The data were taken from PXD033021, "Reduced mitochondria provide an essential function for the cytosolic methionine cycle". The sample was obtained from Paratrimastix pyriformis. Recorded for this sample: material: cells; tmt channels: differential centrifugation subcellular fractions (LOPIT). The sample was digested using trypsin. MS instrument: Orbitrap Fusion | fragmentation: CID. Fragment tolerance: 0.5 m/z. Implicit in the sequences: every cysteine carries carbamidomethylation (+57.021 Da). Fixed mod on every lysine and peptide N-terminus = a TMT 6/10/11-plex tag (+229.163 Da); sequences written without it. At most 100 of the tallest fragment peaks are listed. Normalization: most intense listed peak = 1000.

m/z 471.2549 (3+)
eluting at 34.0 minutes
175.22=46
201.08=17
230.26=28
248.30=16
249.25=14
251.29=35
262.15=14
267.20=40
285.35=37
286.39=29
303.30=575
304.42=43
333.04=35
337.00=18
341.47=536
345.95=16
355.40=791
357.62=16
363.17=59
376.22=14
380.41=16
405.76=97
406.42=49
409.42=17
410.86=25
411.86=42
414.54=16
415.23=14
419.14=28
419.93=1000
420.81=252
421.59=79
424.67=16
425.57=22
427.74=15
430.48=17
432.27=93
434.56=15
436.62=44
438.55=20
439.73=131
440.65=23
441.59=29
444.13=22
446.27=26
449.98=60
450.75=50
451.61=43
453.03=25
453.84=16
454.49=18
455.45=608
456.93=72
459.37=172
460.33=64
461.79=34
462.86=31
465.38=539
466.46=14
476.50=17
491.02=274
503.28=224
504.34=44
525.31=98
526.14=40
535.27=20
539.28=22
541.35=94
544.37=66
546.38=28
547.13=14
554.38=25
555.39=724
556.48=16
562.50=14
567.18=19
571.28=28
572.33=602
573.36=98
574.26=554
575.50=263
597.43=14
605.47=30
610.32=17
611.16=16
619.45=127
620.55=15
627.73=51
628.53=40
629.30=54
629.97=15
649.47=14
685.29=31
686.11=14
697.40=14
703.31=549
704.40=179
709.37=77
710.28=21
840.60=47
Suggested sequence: TQLHEAAEQR, probability 99%
PTMs: only the fixed ones; Molecular formula: C56[13C]4H99N18[15N]O20; Calculated monoisotopic mass: 1410.7418 Da; Precursor error: +0.7 ppm; Matched intensity: 70%; Backbone bonds with an ion: 9 of 9; Protein: MJ1316 RNA cyclic group end recognition domain-containing protein (PAPYR_4145, A0ABQ8UPW9); Residues: 410-419; Organism: Paratrimastix pyriformis; Residues the ladder does not order: none
Labelled peaks: 175.22 = y1+ | 432.27 = y3+ | 503.28 = y4+ | 574.26 = y5+ | 703.31 = y6+ | 541.35 = y9++ | 459.37 = b2+ | 572.33 = b3+ | 709.37 = b4+ | 355.40 = b4++ | 419.93 = b5++ | 455.45 = b6++ | 491.02 = b7++ | 555.39 = b8++ | 619.45 = b9++ | 554.38 = b3-H2O+ | 544.37 = a3+ | 303.30 = y2+ or a1+ | 465.38 = p-H2O+++ | 460.33 = b2+ iso1 | 504.34 = y4+ iso1 | 573.36 = b3+ iso1 | 704.40 = y6+ iso1 | 710.28 = b4+ iso1